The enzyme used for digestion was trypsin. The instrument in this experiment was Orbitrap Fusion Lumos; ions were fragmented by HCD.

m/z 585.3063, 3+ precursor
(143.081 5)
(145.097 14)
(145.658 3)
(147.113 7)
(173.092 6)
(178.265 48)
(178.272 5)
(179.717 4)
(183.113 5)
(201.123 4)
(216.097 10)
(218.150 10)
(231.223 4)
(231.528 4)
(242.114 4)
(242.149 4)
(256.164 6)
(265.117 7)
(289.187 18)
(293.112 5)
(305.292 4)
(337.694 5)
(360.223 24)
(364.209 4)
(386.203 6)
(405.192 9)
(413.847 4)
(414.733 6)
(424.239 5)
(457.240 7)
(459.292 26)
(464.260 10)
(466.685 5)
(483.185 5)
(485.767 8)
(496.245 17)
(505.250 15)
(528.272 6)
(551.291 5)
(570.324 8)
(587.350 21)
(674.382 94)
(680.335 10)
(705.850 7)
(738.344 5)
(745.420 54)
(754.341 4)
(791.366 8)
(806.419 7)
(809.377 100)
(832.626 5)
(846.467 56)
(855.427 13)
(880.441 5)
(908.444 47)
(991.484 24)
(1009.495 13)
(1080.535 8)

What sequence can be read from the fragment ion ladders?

Precursor (3+) at m/z 585.3063: neutral mass 1752.897 Da.

For the y series, read from the C-terminus and start from water plus a proton (19.018):
y1 147.113: +128.095 = K
y2 218.150: +71.037 = A
y3 289.187: +71.037 = A
y4 360.223: +71.036 = A
y5 459.292: +99.069 = V
y6 587.350: +128.058 = Q
y7 674.382: +87.032 = S
y8 745.420: +71.038 = A
y9 846.467: +101.047 = T
From: last y ion; to: whole peptide (MH+); difference: 907.44 = a stretch of undetermined residues

Start at 1.007 (a proton) and follow the b series from the N-terminus:
b2 143.081: +142.074 = a gap consistent with A + A
b3 256.164: +113.083 = L/I
b5 464.260: +208.096 = a gap that may be A + H (this step gives no order)
b6 551.291: +87.031 = S
b7 680.335: +129.044 = E
b8 809.377: +129.042 = E
b9 908.444: +99.067 = V
b10 1009.495: +101.051 = T
b11 1080.535: +71.040 = A

From these steps alone: [gap 142.074]L[gap 208.096]SEEVTASQVAAAK. I and L are not distinguished.

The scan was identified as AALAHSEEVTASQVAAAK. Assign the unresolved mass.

142.074 = AA (calculated 142.074)
208.096 = AH (calculated 208.096)
Peptide mass: 1752.901 Da (calculated).

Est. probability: 99%
Annotation:
m/z 809.377: b8
m/z 674.382: y7
m/z 846.467: y9
m/z 745.420: y8
m/z 908.444: b9
m/z 459.292: y5
m/z 991.484: b10-H2O
m/z 360.223: y4
m/z 587.350: y6
m/z 289.187: y3
m/z 496.245: b10-H2O²⁺
m/z 505.250: b10²⁺
m/z 145.097: y3²⁺
m/z 1009.495: b10
m/z 218.150: y2
m/z 464.260: b5
m/z 680.335: b7
m/z 216.097: int SQ
m/z 405.192: b8²⁺
m/z 791.366: b8-H2O
m/z 1080.535: b11
m/z 570.324: y6-NH3
m/z 806.419: y16²⁺
m/z 147.113: y1
m/z 705.850: y14-NH3²⁺
m/z 256.164: b3
m/z 386.203: int ASQV
m/z 414.733: y9-H2O²⁺
m/z 173.092: int TA
m/z 551.291: b6
m/z 143.081: b2
m/z 483.185: int HSEE
m/z 337.694: y7²⁺
m/z 242.149: int VAA
m/z 364.209: y8-H2O²⁺
m/z 201.123: y2-NH3